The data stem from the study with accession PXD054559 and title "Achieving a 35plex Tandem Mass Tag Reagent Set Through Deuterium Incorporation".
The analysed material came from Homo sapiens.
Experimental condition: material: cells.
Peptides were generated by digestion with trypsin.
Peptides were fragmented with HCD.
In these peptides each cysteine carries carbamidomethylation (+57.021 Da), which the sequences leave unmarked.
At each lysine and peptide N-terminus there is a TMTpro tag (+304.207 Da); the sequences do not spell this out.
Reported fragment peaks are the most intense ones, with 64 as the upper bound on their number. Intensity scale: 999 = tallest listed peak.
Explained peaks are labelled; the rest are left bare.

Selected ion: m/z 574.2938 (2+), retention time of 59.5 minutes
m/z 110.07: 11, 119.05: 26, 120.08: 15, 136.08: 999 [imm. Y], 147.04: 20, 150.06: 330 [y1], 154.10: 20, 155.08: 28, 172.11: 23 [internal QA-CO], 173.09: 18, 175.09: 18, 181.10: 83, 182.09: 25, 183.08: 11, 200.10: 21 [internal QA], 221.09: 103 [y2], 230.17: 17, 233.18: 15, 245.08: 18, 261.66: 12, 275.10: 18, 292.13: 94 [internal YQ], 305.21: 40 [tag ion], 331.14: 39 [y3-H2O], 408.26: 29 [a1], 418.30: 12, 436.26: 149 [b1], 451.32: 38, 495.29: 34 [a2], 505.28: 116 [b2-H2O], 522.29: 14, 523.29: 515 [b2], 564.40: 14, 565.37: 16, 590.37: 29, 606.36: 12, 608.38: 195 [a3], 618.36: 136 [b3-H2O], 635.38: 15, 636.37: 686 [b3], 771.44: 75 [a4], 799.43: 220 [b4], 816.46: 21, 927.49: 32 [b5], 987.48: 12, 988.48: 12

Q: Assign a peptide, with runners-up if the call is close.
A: MSIYQAM (prob. 0.98)